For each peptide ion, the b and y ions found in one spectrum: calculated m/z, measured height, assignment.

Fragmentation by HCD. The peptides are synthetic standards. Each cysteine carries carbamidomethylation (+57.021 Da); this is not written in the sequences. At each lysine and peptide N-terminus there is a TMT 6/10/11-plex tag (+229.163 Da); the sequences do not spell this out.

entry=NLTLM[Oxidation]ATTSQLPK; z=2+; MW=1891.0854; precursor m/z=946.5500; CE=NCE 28
peak_mz	RA	annotation
344.213	10	b1
376.276	15	y1
457.297	15	b2
473.328	100	y2
558.345	15	b3
586.413	15	y3
671.429	15	b4
714.471	5	y4
801.503	10	y5
818.464	10	b5
889.501	10	b6
902.551	20	y6
990.549	5	b7
1003.599	10	y7
1074.636	10	y8
1306.687	5	b10
1419.771	10	b11
//

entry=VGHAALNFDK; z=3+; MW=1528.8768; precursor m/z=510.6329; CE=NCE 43
peak_mz	RA	annotation
262.163	100	b3^2+
297.682	44	b4^2+
329.239	5	b1
333.200	19	b5^2+
376.276	25	y1
386.260	27	b2
491.303	12	y2
523.319	22	b3
594.356	6	b4
638.371	7	y3
665.393	4	b5
752.414	5	y4
865.498	1	y5
//

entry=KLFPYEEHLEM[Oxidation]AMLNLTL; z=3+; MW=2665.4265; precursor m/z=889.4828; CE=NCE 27
peak_mz	RA	annotation
132.102	10	y1
233.150	100	y2
346.234	15	y3
350.760	10	b2^2+
424.294	45	b3^2+
573.361	5	y5
618.873	10	b6^2+
683.395	10	b7^2+
700.512	5	b2
751.924	35	b8^2+
808.466	30	b9^2+
847.581	10	b3
872.987	35	b10^2+
946.505	30	b11^2+
982.024	45	b12^2+
1047.544	65	b13^2+
1104.086	55	b14^2+
1161.107	100	b15^2+
1217.649	50	b16^2+
//

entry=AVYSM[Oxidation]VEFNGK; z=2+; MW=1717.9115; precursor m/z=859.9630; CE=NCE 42
peak_mz	RA	annotation
301.207	100	b1
376.276	25	y1
400.276	64	b2
433.297	28	y2
547.340	17	y3
563.339	29	b3
650.371	27	b4
694.409	17	y4
797.406	3	b5
823.451	9	y5
922.520	5	y6
//

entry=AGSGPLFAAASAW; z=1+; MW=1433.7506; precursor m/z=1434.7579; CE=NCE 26
peak_mz	RA	annotation
301.207	13	b1
358.229	7	b2
445.261	19	b3
502.282	22	b4
505.241	1	y5
576.278	2	y6
599.335	4	b5
712.419	55	b6
723.346	2	y7
859.488	94	b7
930.525	100	b8
933.483	7	y9
990.504	7	y10
1001.562	92	b9
1072.599	96	b10
1077.536	1	y11
1134.558	11	y12
1159.631	67	b11
1230.668	72	b12
//

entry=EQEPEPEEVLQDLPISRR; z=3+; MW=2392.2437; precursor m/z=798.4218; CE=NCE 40
peak_mz	RA	annotation
175.119	43	y1
209.630	1	y3^2+
314.698	32	y5^2+
331.220	12	y2
359.213	25	b1
371.240	49	y6^2+
418.252	4	y3
428.754	3	y7^2+
487.271	30	b2
492.783	2	y8^2+
531.336	3	y4
549.325	4	y9^2+
598.859	6	y10^2+
616.314	84	b3
628.389	16	y5
663.380	5	y11^2+
713.367	9	b4
741.473	20	y6
776.428	18	y13^2+
842.409	100	b5
856.500	5	y7
889.476	10	y15^2+
939.462	2	b6
984.559	5	y8
1068.505	16	b7
1097.643	4	y9
1110.073	3	b17^2+
1196.711	1	y10
1197.547	24	b8
1296.616	7	b9
1325.754	1	y11
1409.700	2	b10
1551.849	1	y13
1652.785	2	b12
//

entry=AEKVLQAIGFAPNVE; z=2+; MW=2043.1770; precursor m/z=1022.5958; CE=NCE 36
peak_mz	RA	annotation
148.060	5	y1
247.129	11	y2
301.207	7	b1
361.172	8	y3
430.250	9	b2
458.225	84	y4
529.262	11	y5
599.882	99	b7^2+
656.424	45	b8^2+
684.934	100	b9^2+
758.469	40	b10^2+
787.508	15	b3
793.987	25	b11^2+
886.576	16	b4
899.535	3	b13^2+
999.660	13	b5
1127.719	16	b6
1198.756	12	b7
1311.840	3	b8
1368.861	3	b9
//